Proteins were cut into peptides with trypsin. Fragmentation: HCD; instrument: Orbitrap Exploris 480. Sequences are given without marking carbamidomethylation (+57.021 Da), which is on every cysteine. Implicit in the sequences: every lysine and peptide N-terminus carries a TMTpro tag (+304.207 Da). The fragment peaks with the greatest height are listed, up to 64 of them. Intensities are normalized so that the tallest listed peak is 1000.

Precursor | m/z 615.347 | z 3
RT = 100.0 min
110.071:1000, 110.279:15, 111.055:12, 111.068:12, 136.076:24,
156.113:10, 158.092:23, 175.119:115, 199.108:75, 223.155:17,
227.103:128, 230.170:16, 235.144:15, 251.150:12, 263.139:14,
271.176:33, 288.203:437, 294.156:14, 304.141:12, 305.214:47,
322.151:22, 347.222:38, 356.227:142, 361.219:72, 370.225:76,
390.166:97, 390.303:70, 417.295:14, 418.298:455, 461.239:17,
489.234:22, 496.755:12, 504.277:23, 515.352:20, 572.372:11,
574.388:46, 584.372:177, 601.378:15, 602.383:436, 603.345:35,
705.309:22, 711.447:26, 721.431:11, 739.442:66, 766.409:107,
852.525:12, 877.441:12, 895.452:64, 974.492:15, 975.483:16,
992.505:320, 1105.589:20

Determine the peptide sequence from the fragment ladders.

The neutral mass of the precursor (m/z 615.347, 3+) is 1843.019 Da.

Take water plus a proton (19.018) as the start and read the y series from the C-terminus:
y1 175.119: +156.101 = R
y2 288.203: +113.084 = L/I
y4 504.277: +216.074 = a gap consistent with D + T, or E + S
y5 603.345: +99.068 = V
y6 766.409: +163.064 = Y
y7 895.452: +129.043 = E
y8 992.505: +97.053 = P
y9 1105.589: +113.084 = L/I
Final y -> MH+: 738.44 = residues not identified by this step

b-ion series, N-terminus onward, starting at 1.007 (a proton):
b1 418.298: +417.291 = L/I with the terminal +304.21
b2 515.352: +97.054 = P
b3 602.383: +87.031 = S
b4 739.442: +137.059 = H
b5 852.525: +113.083 = L/I

Partial sequence: LPSHLPEYV{216.074}LR. Each L may be isoleucine.

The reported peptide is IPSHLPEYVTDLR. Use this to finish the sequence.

216.074: TD, 216.075 by calculation
Whole peptide: calculated 1843.016 Da, measured 1843.019.

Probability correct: 99%
Marked peaks: 110.071 is imm. H; 136.076 is imm. Y; 158.092 is y1-NH3; 175.119 is y1; 199.108 is int. PE-CO; 223.155 is int. HL-CO; 227.103 is int. PE; 235.144 is int. YV-CO; 251.150 is int. HL; 263.139 is int. YV; 271.176 is y2-NH3; 288.203 is y2; 304.141 is int. PSH-H2O; 305.214 is tag ion; 322.151 is int. PSH; 361.219 is b4-H2O++; 370.225 is b4++; 390.166 is int. PEY; 390.303 is a1; 418.298 is b1; 489.234 is int. PEYV; 496.755 is y8++; 504.277 is y4; 515.352 is b2; 574.388 is a3; 584.372 is b3-H2O; 602.383 is b3; 603.345 is y5; 705.309 is int. PEYVTD; 711.447 is a4; 721.431 is b4-H2O; 739.442 is b4; 766.409 is y6; 852.525 is b5; 877.441 is y7-H2O; 895.452 is y7; 974.492 is y8-H2O; 975.483 is y8-NH3; 992.505 is y8; 1105.589 is y9